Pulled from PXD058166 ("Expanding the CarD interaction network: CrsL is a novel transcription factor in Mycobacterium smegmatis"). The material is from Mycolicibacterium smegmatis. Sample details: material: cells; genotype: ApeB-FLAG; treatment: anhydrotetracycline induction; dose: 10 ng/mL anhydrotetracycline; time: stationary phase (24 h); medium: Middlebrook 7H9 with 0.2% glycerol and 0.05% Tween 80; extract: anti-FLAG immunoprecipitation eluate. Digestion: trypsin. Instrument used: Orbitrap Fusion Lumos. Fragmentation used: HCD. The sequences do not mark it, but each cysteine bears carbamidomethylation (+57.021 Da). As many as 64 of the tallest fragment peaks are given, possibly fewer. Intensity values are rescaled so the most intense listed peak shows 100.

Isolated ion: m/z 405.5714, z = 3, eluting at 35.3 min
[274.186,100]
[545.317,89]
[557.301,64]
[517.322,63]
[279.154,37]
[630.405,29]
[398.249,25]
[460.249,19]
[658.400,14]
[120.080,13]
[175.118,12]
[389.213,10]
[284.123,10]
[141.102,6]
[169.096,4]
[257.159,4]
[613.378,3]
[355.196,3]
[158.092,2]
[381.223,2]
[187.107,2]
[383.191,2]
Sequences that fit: {"RLAGFLPADVR": 0.99}
Modifications: none
Chemical formula: C55H91N17O14
Theoretical neutral mass: 1213.6931 Da
Explained intensity: 99%
Backbone bonds with an ion: 7 of 10
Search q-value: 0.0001
From protein: tRNA pseudouridine synthase A (truA, I7FGI9)
Residues: 112-122
Protein's organism: Mycolicibacterium smegmatis
Order not shown by the fragments: R1-G4
Peak identities:
120.080	imm F
141.102	int PA-CO
158.092	y1-NH3
169.096	int PA
175.118	y1
257.159	y2-NH3
274.186	y2
279.154	y5²⁺
284.123	int PAD
381.223	b4-NH3
383.191	int PADV
389.213	y3
398.249	b4
460.249	y4
517.322	a5
545.317	b5
557.301	y5
630.405	a6
658.400	b6